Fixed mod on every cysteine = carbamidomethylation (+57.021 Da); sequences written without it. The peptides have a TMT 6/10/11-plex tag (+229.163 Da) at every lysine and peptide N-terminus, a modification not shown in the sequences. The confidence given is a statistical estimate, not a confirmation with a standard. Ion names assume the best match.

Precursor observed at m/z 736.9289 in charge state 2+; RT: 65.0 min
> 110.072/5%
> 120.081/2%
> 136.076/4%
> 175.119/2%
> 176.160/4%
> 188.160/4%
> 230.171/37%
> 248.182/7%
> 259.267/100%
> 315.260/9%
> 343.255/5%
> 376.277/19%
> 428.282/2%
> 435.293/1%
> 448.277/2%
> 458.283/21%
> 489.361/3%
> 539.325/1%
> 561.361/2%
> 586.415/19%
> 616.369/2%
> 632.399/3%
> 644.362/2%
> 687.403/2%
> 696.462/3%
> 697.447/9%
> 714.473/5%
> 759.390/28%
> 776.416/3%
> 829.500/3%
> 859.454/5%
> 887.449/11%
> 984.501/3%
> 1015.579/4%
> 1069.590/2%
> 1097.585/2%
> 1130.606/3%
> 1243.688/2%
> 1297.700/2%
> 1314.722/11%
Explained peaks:
m/z 230.171: whole tag
m/z 315.260: a1
m/z 343.255: b1
m/z 376.277: y1
m/z 458.283: b2
m/z 489.361: y2
m/z 586.415: y3
m/z 616.369: a3
m/z 644.362: b3
m/z 696.462: y4-H2O
m/z 697.447: y4-NH3
m/z 714.473: y4
m/z 759.390: b4
m/z 829.500: y5
m/z 859.454: a5
m/z 887.449: b5
m/z 984.501: b6
m/z 1015.579: y6
m/z 1069.590: a7
m/z 1097.585: b7
m/z 1130.606: y7
Likeliest peptide: IDWDQPIK [very high, 99%]
Modifications: only the fixed ones | Formula: C63[13C]8H111N13[15N]2O18 | Calculated monoisotopic mass: 1471.8441 Da | Precursor mass error: -0.6 ppm | Organism: Bacillus subtilis | Residues the ladder does not order: none

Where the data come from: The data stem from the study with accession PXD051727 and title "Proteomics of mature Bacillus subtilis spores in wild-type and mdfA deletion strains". The sample was prepared from Bacillus subtilis PY79. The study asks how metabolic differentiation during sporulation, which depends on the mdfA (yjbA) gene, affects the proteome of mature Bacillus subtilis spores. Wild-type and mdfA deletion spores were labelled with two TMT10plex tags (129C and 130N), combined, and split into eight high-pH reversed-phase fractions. Conditions of this sample: strain: PY79; material: mature spores; extract: high pH reversed-phase peptide fraction; fraction: 4. The enzyme used for digestion was trypsin. Mass spectrometer: Orbitrap Fusion.